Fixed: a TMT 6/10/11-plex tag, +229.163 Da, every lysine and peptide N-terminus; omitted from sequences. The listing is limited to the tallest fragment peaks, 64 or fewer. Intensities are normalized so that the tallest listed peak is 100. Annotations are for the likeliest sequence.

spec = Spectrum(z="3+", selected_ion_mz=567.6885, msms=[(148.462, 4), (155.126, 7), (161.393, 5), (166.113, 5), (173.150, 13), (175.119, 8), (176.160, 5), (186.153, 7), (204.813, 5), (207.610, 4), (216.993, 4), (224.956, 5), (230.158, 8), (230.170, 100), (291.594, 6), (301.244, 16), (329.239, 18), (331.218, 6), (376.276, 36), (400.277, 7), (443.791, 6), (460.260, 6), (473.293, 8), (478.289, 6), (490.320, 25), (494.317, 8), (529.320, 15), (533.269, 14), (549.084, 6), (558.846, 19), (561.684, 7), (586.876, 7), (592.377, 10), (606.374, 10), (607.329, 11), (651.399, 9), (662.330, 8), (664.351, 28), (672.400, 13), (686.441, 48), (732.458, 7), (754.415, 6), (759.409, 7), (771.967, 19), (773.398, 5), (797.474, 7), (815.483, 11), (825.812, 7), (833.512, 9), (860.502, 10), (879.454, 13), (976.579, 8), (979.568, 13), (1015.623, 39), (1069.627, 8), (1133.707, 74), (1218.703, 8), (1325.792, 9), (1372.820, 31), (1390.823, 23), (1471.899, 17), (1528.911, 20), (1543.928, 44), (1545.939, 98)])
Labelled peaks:
- y1, 376.276
- y2, 490.320
- y4, 686.441
- y5, 815.483
- y6^2, 586.876
- y7^2, 651.399
- y8, 1372.820
- b1, 329.239
- b2, 400.277
- b3, 529.320
- b4^2, 443.791
- b5, 1015.623
- b7^2, 606.374
- b8, 1325.792
- y2-NH3, 473.293
- y5-H2O, 797.474
- a1, 301.244
- parent-H2O^3, 561.684
- whole tag, 230.170
Call: VAEKEPVNK (0.99)
Mass error: -0.3 ppm; Measured neutral mass: 1700.044 Da; Order not fixed by the main ion series: P6-V7

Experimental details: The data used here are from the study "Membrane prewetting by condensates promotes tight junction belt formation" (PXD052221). The analysed material came from Canis lupus familiaris. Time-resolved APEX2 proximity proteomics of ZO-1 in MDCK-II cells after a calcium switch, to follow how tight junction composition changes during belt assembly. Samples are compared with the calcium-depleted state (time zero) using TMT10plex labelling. The protein sample was treated with trypsin for digestion. Measured on Orbitrap Fusion Lumos.